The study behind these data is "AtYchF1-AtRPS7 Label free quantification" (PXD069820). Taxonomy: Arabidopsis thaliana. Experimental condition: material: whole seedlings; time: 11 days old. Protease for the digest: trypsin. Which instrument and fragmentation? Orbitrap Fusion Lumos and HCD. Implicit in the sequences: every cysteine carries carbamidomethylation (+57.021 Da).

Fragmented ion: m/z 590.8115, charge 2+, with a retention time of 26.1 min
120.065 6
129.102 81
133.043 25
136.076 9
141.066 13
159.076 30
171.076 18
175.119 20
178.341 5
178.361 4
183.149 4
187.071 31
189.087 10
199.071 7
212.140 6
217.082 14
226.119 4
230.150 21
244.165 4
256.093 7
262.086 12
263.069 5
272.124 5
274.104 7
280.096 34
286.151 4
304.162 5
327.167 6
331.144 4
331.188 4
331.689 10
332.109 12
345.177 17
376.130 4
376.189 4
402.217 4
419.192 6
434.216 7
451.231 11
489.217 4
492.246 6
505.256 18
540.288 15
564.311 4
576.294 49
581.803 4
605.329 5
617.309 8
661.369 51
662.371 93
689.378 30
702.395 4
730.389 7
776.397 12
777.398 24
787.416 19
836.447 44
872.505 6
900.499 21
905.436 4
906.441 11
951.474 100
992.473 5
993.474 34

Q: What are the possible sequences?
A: TKDFLAAMQR, high

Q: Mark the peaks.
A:
y1: 175.119
b2-H2O: 212.140
b2: 230.150
y2-NH3: 286.151
b3-H2O: 327.167
int. AMQ: 331.144
b3: 345.177
int. DFL: 376.189
y3: 434.216
b4: 492.246
y4: 505.256
y9(2+): 540.288
y5: 576.294
prec-H2O(2+): 581.803
b5: 605.329
y6: 689.378
y7: 836.447
y8: 951.474
Probably co-isolated: GESEDPIFER/2 at m/z 589.77, with b2 187.071, b3 274.104, y2 304.162, y3 451.231, y4 564.311, y5 661.369, y6 776.397, y7 905.436, y8 992.473